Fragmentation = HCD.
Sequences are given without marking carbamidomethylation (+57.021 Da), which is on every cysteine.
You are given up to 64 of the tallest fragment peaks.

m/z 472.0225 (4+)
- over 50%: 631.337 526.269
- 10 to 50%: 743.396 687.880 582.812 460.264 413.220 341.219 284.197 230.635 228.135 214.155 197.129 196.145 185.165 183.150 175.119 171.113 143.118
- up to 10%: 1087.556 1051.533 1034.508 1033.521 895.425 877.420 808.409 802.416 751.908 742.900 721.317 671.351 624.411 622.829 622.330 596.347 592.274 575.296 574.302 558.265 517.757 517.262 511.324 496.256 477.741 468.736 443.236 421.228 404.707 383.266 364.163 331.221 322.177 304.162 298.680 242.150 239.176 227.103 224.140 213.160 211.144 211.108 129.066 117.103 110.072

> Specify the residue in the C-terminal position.
Arginine, R.

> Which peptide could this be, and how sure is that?
GLLVQLPLPEHIDERR
Confidence: 99%

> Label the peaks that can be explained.
y1 at 175.119; y2 at 331.221; y3 at 460.264; y3^2+ at 230.635; y4 at 575.296; y6^2+ at 413.220; y7^2+ at 477.741; y8 at 1051.533; y8^2+ at 526.269; y9^2+ at 582.812; y10^2+ at 631.337; y10^3+ at 421.228; y11^2+ at 687.880; y12^2+ at 751.908; b2 at 171.113; b3 at 284.197; b4 at 383.266; b5 at 511.324; b6 at 624.411; y3-NH3 at 443.236; y4-NH3 at 558.265; y5-NH3 at 671.351; y6-NH3 at 808.409; y6-NH3^2+ at 404.707; y7-H2O^2+ at 468.736; y8-H2O at 1033.521; y8-NH3 at 1034.508; y8-H2O^2+ at 517.262; y8-NH3^2+ at 517.757; y9-NH3^2+ at 574.302; y10-H2O^2+ at 622.330; y10-NH3^2+ at 622.829; y12-H2O^2+ at 742.900; y12-NH3^2+ at 743.396; a2 at 143.118; internal-LP-CO at 183.150; internal-LV-CO at 185.165; internal-LP at 211.144; internal-LV at 213.160; internal-QL-CO at 214.155; internal-PE at 227.103; internal-VQ at 228.135; internal-QL at 242.150; internal-LVQ at 341.219; internal-PEH at 364.163; internal-PEHID at 592.274; internal-PEHIDE at 721.317; H immonium at 110.072

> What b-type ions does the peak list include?
b2, b3, b4, b5 and b6.

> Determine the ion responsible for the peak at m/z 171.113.
The ion b2 gives the peak at m/z 171.113; it corresponds to the first 2 residues (GL), charge 1+.